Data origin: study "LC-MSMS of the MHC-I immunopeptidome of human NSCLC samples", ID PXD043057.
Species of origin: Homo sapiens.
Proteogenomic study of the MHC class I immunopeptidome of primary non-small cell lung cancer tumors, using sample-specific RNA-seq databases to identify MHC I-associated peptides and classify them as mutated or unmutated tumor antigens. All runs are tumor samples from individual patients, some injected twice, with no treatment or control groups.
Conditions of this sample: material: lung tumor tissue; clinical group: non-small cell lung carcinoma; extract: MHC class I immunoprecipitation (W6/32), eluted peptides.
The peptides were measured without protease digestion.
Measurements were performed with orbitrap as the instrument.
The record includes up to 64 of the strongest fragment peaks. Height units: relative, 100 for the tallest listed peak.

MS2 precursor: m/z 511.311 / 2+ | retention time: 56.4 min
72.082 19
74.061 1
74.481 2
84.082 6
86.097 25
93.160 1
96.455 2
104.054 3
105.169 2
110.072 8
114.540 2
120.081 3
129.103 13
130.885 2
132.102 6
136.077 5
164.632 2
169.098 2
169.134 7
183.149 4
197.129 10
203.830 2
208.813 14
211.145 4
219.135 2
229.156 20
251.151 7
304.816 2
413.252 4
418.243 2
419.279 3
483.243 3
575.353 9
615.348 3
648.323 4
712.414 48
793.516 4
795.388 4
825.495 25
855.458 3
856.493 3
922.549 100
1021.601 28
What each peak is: y1 at 132.102, y2 at 219.135, y5 at 575.353, y6 at 712.414, y7 at 825.495, y7^2 at 413.252, y8 at 922.549, b2 at 197.129, a2 at 169.134, int. PL-28 at 183.149, int. PL at 211.145, int. LH at 251.151, immonium V at 72.082, immonium L/I at 86.097, immonium H at 110.072
Rank 1: VPLHSRISL (0.99)
Modifications: none; Theoretical neutral mass: 1020.6080 Da; Share of listed intensity explained: 67%; Cleavages seen: 6 of 8; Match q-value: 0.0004; Protein: Pre-rRNA-processing protein TSR1 homolog (TSR1, Q2NL82); Residues whose order the peaks leave open: S5-I7